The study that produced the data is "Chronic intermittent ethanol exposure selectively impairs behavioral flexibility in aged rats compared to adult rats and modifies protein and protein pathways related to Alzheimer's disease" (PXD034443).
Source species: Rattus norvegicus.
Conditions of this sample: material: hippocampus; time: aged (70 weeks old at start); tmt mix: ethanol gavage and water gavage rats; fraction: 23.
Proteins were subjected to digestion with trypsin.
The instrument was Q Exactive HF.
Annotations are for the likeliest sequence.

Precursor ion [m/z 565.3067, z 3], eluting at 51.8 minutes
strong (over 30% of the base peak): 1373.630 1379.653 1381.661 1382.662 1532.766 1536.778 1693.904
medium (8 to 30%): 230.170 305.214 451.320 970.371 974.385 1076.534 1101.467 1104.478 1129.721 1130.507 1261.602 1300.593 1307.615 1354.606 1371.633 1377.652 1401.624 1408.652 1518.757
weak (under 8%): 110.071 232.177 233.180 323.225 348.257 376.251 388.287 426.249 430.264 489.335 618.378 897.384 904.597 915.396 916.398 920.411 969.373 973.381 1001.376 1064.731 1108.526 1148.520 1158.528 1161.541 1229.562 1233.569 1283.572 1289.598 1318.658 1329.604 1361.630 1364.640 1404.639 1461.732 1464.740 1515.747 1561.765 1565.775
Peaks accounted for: y1+ +K(tmtpro) 451.320; y7+ 1076.534; y9+ +LE 1318.658; b1+ +(tmtpro)-A 376.251; b2+ +L 489.335; b3+ +E 618.378; b8+ 1130.507; a1+ 348.257; precursor+ 1693.904; tag ion 305.214
Interpretation: (tmtpro)-ALETC(cam)GGDLK(tmtpro), carrying a sodium ion in place of a proton (+21.982 Da) at an undetermined site
Confidence: very low, 35%
Could also be: none